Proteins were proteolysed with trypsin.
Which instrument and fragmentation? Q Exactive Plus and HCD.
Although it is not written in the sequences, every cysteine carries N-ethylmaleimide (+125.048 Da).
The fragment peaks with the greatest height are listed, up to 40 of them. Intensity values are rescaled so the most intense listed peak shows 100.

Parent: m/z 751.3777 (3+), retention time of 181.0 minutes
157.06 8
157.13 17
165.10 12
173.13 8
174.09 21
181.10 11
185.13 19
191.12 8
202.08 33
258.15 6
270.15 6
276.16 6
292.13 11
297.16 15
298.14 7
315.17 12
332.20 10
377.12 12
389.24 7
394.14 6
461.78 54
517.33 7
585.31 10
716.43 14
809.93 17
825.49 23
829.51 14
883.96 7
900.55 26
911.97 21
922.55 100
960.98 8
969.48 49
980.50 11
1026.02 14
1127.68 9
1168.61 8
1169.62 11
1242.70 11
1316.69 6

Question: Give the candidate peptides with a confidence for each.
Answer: NSIDGFDNFDNIALAQKLEK - 99%

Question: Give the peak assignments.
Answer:
276.16  y2 +EK
389.24  y3 +L
517.33  y4 +K
716.43  y6 +AQ
829.51  y7 +L
900.55  y8 +A
1127.68  y10 +NI
1242.70  y11 +D
809.93  y14^2 +DNF
911.97  y16^2 +GF
969.48  y17^2 +D
1026.02  y18^2 +I
202.08  b2 +NS
315.17  b3 +I
258.15  y2-18
960.98  y17-17^2
297.16  b3-18
298.14  b3-17
174.09  a2
157.13  int. IA-28
185.13  int. IA

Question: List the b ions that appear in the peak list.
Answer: b2 and b3.

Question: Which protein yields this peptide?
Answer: Clathrin heavy chain (Chc, P29742), residues 1483 to 1502.

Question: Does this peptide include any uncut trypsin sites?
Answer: missed=1; after K17.